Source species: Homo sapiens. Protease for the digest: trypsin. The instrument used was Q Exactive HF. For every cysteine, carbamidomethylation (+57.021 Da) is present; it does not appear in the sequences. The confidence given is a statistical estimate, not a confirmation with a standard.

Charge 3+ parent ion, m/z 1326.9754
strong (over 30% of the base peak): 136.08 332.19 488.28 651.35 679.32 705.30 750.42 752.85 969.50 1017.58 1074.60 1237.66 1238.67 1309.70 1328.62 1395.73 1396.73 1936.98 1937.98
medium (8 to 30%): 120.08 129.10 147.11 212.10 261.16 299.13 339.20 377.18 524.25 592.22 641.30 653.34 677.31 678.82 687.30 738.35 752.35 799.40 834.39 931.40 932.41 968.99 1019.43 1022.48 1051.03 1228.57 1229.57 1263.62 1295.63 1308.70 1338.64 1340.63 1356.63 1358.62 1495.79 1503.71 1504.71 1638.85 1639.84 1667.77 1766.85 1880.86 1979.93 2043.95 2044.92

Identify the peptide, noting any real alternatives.
YM[Oxidation]GSHIPESPLQFYVNYPNSGSVSAYGPGLVYGVANK, confident, 99%

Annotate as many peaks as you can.
Imm-F 120.08; y1-H2O 129.10; Imm-Y 136.08; y1 147.11; int PN 212.10; y2 261.16; int PNS 299.13; y3 332.19; int PLQ 339.20; int YVN 377.18; y5 488.28; int FYVN 524.25; b5 592.22; b6-CH4SO 641.30; y6 651.35; a6 677.31; b12^2 678.82; b12^2 M+1 679.32; b6-H2O 687.30; b6 705.30; y7 750.42; b13^2 752.35; b13^2 M+1 752.85; b8 931.40; b8 M+1 932.41; y20^2 968.99; y20^2 M+1 969.50; y10 1017.58; y11 1074.60; b11 1228.57; b11 M+1 1229.57; y12 1237.66; y12 M+1 1238.67; y13 1308.70; y13 M+1 1309.70; b12 1356.63; y14 1395.73; y14 M+1 1396.73; b13 1503.71; b13 M+1 1504.71; y17 1638.85; y17 M+1 1639.84; y20 1936.98; y20 M+1 1937.98